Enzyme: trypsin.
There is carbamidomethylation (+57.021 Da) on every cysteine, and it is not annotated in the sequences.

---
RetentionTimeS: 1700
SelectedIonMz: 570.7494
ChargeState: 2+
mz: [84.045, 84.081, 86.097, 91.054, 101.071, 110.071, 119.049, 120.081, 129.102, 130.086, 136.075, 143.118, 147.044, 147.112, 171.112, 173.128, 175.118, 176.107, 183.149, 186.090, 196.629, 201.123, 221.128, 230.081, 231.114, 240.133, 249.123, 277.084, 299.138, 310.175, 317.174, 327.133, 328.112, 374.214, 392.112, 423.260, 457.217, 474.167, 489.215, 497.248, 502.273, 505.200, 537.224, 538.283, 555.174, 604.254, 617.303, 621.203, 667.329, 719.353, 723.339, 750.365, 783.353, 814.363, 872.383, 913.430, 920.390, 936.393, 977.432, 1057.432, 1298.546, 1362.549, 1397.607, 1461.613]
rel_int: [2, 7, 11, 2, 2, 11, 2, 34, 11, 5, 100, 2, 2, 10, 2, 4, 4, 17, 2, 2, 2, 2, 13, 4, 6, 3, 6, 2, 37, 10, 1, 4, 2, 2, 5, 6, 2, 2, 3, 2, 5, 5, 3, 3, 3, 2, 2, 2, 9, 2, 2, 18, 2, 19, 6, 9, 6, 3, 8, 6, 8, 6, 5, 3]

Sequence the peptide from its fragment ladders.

Given a precursor m/z of 570.7494 and a charge of 2+, the neutral mass equals 1139.484 Da.

y ladder, starting at 19.018 for water plus a proton, read from the C-terminus:
y1 147.112: +128.094 = K
y2 310.175: +163.063 = Y
y3 423.260: +113.085 = L/I
y4 538.283: +115.023 = D
y5 667.329: +129.046 = E
y6 814.363: +147.034 = M(+15.99)
y7 977.432: +163.069 = Y
The whole peptide (MH+) lies 163.06 above the last y ion, matching Y

Start at 1.007 (a proton) and follow the b series from the N-terminus:
b2 327.133: +326.126 = a mass that would fit Y + Y
b3 474.167: +147.034 = M(+15.99)

Peptide matched to the spectrum: YYM[Oxidation]EDLYK, computed mass 1139.485 Da. Note that the steps do not separate L from I.

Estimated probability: 0.99
What each peak is: immonium E-H2O (84.045) | immonium K-NH3 (84.081) | immonium L/I (86.097) | y1-H2O (129.102) | y1-NH3 (130.086) | immonium Y (136.075) | y1 (147.112) | internal-M[Oxidation]E (277.084) | a2 (299.138) | y2 (310.175) | b2 (327.133) | internal-M[Oxidation]ED (392.112) | y3 (423.260) | y7-CH4SO 2+ (457.217) | b3 (474.167) | y7 2+ (489.215) | y4 (538.283) | internal-YM[Oxidation]ED (555.174) | y5 (667.329) | y6-CH4SO (750.365) | y6 (814.363) | y7-CH4SO (913.430) | y7 (977.432)